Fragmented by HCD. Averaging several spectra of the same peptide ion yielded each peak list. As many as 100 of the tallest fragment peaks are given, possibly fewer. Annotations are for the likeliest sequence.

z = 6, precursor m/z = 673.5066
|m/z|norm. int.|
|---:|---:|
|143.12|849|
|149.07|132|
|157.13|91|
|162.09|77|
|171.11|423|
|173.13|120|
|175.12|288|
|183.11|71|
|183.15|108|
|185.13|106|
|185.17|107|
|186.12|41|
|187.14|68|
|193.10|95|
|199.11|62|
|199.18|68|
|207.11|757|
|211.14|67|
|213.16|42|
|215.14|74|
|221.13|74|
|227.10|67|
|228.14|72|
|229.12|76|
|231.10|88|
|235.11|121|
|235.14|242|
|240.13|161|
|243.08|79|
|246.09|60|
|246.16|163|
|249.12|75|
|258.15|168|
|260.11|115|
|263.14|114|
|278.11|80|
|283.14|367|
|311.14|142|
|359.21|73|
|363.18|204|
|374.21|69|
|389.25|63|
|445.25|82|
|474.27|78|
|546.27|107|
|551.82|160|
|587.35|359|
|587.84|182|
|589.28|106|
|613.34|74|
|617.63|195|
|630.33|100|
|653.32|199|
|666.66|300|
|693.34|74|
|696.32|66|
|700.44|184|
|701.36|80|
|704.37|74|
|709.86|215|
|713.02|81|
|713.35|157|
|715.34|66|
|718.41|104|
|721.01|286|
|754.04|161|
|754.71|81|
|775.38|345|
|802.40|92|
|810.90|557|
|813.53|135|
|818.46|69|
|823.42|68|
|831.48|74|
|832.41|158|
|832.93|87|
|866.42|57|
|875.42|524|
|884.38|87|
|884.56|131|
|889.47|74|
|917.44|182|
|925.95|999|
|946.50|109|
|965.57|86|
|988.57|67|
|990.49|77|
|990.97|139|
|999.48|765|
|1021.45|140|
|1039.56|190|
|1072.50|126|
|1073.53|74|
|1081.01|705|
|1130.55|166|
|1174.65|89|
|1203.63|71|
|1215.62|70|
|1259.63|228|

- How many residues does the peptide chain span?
  37 residues.

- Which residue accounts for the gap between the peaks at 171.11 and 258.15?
  A gap of 87.04 fits serine (S), residue mass 87.03.

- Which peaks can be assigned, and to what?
  175.12 = y1 +R; 363.18 = y3 +GM; 696.32 = y6 +GFE; 884.38 = y8 +GM; 1021.45 = y9 +H; 589.28 = y10^2 +R; 653.32 = y11^2 +K; 709.86 = y12^2 +L; 775.38 = y13^2 +M; 810.90 = y14^2 +A; 875.42 = y15^2 +E; 925.95 = y16^2 +T; 617.63 = y16^3; 999.48 = y17^2 +F; 666.66 = y17^3; 1081.01 = y18^2 +Y; 721.01 = y18^3; 1130.55 = y19^2 +V; 754.04 = y19^3; 171.11 = b2 +GL; 258.15 = b3 +S; 988.57 = b10; 802.40 = y14-17^2; 866.42 = y15-18^2; 917.44 = y16-17^2; 990.97 = y17-17^2; 1072.50 = y18-17^2; 240.13 = b3-18; 701.36 = b8-18; 823.42 = b17-18^2; 143.12 = a2; 185.17 = int(LV-28); 199.11 = int(PE-28); 207.11 = int(SF-28); 213.16 = int(LV); 221.13 = int(FT-28); 227.10 = int(PE); 231.10 = int(TE); 235.11 = int(SF); 235.14 = int(VY-28); 246.09 = int(GMG); 249.12 = int(FT); 263.14 = int(VY); 278.11 = int(GYG); 283.14 = int(YF-28); 311.14 = int(YF)

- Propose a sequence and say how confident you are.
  {"GLSFGGSLIRPEATGYGLVYFTEAMLKRHGMGFEGMR": "99%"}